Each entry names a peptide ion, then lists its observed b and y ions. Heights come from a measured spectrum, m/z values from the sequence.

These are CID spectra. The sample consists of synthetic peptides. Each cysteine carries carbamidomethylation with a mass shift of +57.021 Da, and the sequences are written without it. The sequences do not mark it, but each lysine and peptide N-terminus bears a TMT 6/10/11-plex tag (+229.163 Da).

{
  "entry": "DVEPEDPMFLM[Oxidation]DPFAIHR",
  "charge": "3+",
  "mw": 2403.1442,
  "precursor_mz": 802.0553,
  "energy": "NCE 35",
  "mz": [312.178, 345.197, 425.262, 428.227, 444.266, 496.299, 501.745, 558.287, 573.308, 631.821, 643.367, 670.361, 697.341, 740.420, 745.868, 855.447, 867.903, 914.430, 916.429, 1002.483, 1011.483, 1115.567, 1142.524, 1262.635, 1289.592, 1393.676, 1402.676, 1490.728, 1549.712, 1664.739],
  "intensity": [1400, 300, 1000, 500, 500, 1300, 500, 900, 3701, 1700, 700, 200, 400, 7100, 6802, 2400, 100, 10000, 4399, 2600, 200, 5601, 3701, 1100, 1700, 100, 700, 100, 500, 1700],
  "ann": ["y(2)", "b(1)", "y(3)", "y(7) 2+", "b(2)", "y(4)", "y(8) 2+", "y(9) 2+", "b(3)", "y(10) 2+", "y(5)", "b(4)", "y(11) 2+", "y(6)", "y(12) 2+", "y(7)", "y(14) 2+", "b(6)", "y(15) 2+", "y(8)", "b(7)", "y(9)", "b(8)", "y(10)", "b(9)", "y(11)", "b(10)", "y(12)", "b(11)", "b(12)"]
}

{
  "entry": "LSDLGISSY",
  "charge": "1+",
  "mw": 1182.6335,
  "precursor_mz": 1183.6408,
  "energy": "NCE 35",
  "mz": [343.254, 430.286, 545.313, 658.397, 715.419, 828.503, 841.394, 915.535, 1002.567],
  "intensity": [400, 400, 10000, 3601, 8999, 8999, 100, 5400, 3301],
  "ann": ["b(1)", "b(2)", "b(3)", "b(4)", "b(5)", "b(6)", "y(8)", "b(7)", "b(8)"]
}

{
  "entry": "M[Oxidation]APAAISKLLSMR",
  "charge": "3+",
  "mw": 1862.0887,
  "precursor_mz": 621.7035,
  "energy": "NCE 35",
  "mz": [687.370, 708.434, 735.960, 743.952],
  "intensity": [5000, 10000, 5000, 10000],
  "ann": ["b(5)", "y(11) 2+", "b(10) 2+", "y(12) 2+"]
}

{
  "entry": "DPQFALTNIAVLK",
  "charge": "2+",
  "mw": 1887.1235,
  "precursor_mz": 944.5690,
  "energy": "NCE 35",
  "mz": [376.276, 442.250, 489.360, 494.324, 550.866, 570.308, 586.384, 588.428, 659.465, 659.918, 717.377, 723.948, 772.549, 788.414, 886.592, 901.498, 987.640, 1002.546, 1100.724, 1116.589, 1171.761, 1229.673, 1300.710, 1318.830, 1399.778, 1512.862],
  "intensity": [10000, 247, 3333, 617, 123, 370, 247, 2098, 5557, 1605, 1729, 247, 1111, 2593, 2222, 4197, 2839, 1729, 1852, 1605, 1482, 3828, 3579, 1605, 3828, 2469],
  "ann": ["y(1)", "b(2)", "y(2)", "y(7) 2+", "y(8) 2+", "b(3)", "y(9) 2+", "y(3)", "y(4)", "y(10) 2+", "b(4)", "y(11) 2+", "y(5)", "b(5)", "y(6)", "b(6)", "y(7)", "b(7)", "y(8)", "b(8)", "y(9)", "b(9)", "b(10)", "y(10)", "b(11)", "b(12)"]
}

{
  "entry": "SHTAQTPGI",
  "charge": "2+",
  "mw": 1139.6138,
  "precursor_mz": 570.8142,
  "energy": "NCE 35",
  "mz": [189.123, 286.176, 377.706, 387.224, 428.230, 454.261, 476.756, 505.267, 515.282, 555.309, 626.346, 754.405, 855.452],
  "intensity": [100, 6802, 800, 1500, 1600, 600, 400, 1899, 300, 500, 1100, 2400, 10000],
  "ann": ["y(2)", "y(3)", "b(5) 2+", "y(4)", "b(6) 2+", "b(2)", "b(7) 2+", "b(8) 2+", "y(5)", "b(3)", "b(4)", "b(5)", "b(6)"]
}

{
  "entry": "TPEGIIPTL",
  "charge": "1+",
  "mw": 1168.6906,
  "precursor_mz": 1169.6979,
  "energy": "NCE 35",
  "mz": [331.218, 557.313, 614.335, 727.419, 839.487, 840.503, 937.556, 1038.603],
  "intensity": [100, 700, 1000, 4800, 1300, 10000, 200, 700],
  "ann": ["b(1)", "b(3)", "b(4)", "b(5)", "y(8)", "b(6)", "b(7)", "b(8)"]
}

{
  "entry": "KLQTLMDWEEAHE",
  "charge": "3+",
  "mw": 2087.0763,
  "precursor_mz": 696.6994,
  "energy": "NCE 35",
  "mz": [285.119, 350.760, 356.156, 414.789, 465.313, 485.199, 521.855, 587.428, 614.242, 644.889, 737.928, 800.321, 802.450, 828.571, 866.971, 902.489, 915.348, 929.618, 971.019, 1042.703, 1046.388, 1260.520, 1288.770],
  "intensity": [900, 200, 500, 400, 400, 400, 900, 1400, 100, 7700, 1801, 1200, 4700, 200, 8198, 10000, 200, 100, 100, 200, 200, 200, 100],
  "ann": ["y(2)", "b(2) 2+", "y(3)", "b(3) 2+", "b(4) 2+", "y(4)", "b(5) 2+", "b(1)", "y(5)", "b(7) 2+", "b(8) 2+", "y(6)", "b(9) 2+", "b(3)", "b(10) 2+", "b(11) 2+", "y(7)", "b(4)", "b(12) 2+", "b(5)", "y(8)", "y(10)", "b(7)"]
}

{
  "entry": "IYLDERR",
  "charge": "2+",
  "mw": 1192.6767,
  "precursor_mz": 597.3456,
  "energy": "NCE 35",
  "mz": [175.119, 288.148, 331.220, 343.254, 344.690, 426.222, 460.263, 506.318, 510.290, 575.290, 619.402, 688.374, 734.429, 851.437, 863.471, 1019.572],
  "intensity": [3101, 100, 3101, 1100, 100, 300, 6401, 600, 2600, 6401, 900, 300, 9800, 700, 4199, 10000],
  "ann": ["y(1)", "y(4) 2+", "y(2)", "b(1)", "y(5) 2+", "y(6) 2+", "y(3)", "b(2)", "b(6) 2+", "y(4)", "b(3)", "y(5)", "b(4)", "y(6)", "b(5)", "b(6)"]
}

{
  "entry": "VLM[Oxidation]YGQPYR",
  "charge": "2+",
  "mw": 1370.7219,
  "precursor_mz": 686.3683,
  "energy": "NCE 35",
  "mz": [329.239, 338.182, 435.235, 442.323, 563.294, 589.358, 620.315, 752.421, 783.378, 809.443, 930.414, 937.501, 1043.498, 1197.618],
  "intensity": [6001, 100, 3999, 5098, 700, 2000, 3701, 1500, 3201, 1300, 2000, 10000, 7202, 3301],
  "ann": ["b(1)", "y(2)", "y(3)", "b(2)", "y(4)", "b(3)", "y(5)", "b(4)", "y(6)", "b(5)", "y(7)", "b(6)", "y(8)", "b(8)"]
}

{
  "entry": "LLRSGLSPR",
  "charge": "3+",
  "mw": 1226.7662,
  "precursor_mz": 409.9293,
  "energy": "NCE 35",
  "mz": [175.119, 236.648, 272.172, 306.723, 308.674, 343.254, 350.239, 359.204, 378.750, 386.725, 435.292, 443.267, 456.338, 472.288, 478.808, 527.335, 529.309, 616.341, 756.493, 869.577],
  "intensity": [1100, 200, 1000, 5000, 100, 1801, 1500, 3501, 1200, 1400, 1300, 800, 2800, 1700, 10000, 1801, 3000, 3899, 100, 100],
  "ann": ["y(1)", "y(4) 2+", "y(2)", "b(3) 2+", "y(6) 2+", "b(1)", "b(4) 2+", "y(3)", "b(5) 2+", "y(7) 2+", "b(6) 2+", "y(8) 2+", "b(2)", "y(4)", "b(7) 2+", "b(8) 2+", "y(5)", "y(6)", "b(5)", "b(6)"]
}